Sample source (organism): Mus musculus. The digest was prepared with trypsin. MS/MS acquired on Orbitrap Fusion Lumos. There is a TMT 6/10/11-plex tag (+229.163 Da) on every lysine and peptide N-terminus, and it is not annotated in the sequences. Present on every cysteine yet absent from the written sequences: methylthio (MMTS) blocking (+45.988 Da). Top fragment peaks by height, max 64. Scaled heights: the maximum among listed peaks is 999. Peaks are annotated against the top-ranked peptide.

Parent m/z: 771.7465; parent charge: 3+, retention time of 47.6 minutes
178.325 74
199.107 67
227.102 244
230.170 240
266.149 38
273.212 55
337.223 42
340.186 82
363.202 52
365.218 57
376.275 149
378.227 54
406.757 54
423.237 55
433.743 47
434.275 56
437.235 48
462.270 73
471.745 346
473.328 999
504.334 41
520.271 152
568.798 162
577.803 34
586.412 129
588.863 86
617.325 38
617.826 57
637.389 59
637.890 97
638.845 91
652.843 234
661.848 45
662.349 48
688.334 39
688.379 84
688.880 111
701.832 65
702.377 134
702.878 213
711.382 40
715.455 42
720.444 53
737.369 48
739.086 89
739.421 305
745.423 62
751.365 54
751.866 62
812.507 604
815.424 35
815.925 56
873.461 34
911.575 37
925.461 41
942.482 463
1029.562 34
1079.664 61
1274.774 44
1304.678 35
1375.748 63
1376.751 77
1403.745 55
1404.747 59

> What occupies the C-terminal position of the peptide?
Residue: lysine (K).

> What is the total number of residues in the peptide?
16 residues.

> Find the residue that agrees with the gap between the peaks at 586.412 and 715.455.
Subtraction gives 129.043, which matches the residue mass of glutamate (E) (129.043).

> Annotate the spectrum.
376.275: y1, 473.328: y2, 586.412: y3, 715.455: y4, 812.507: y5, 406.757: y5 2+, 911.575: y6, 1079.664: y8, 588.863: y9 2+, 637.389: y10 2+, 873.461: b5, 437.235: b5 2+, 701.832: b10 2+, 751.365: b11 2+, 942.482: b6-H3PO4, 471.745: b6-H3PO4 2+, 520.271: b7-H3PO4 2+, 568.798: b8-H3PO4 2+, 617.325: b9-H3PO4 2+, 1304.678: b10-H3PO4, 652.843: b10-H3PO4 2+, 1403.745: b11-H3PO4, 702.377: b11-H3PO4 2+, 815.424: b13-H3PO4 2+, 739.086: precursor-H3PO4 3+, 199.107: int(PE-CO), 227.102: int(PE), 266.149: int(PPA), 340.186: int(PEI), 363.202: int(PPPA), 365.218: int(PPAV), 462.270: int(PPPAV), 230.170: intact tag, 617.826: b9-H3PO4 2+ isotope, 702.878: b11-H3PO4 2+ isotope, 751.866: b11 2+ isotope, 815.925: b13-H3PO4 2+ isotope, 1404.747: b11-H3PO4 isotope

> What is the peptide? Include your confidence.
TQREES[Phospho]PPPAVPEIPK
Posterior probability: 99%

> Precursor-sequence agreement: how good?
Referenced to the computed m/z of 771.7467, the error is -0.3 ppm.

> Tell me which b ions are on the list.
b5, b10 and b11.

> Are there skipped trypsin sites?
The enzyme failed to cut after R3, giving a count of 1.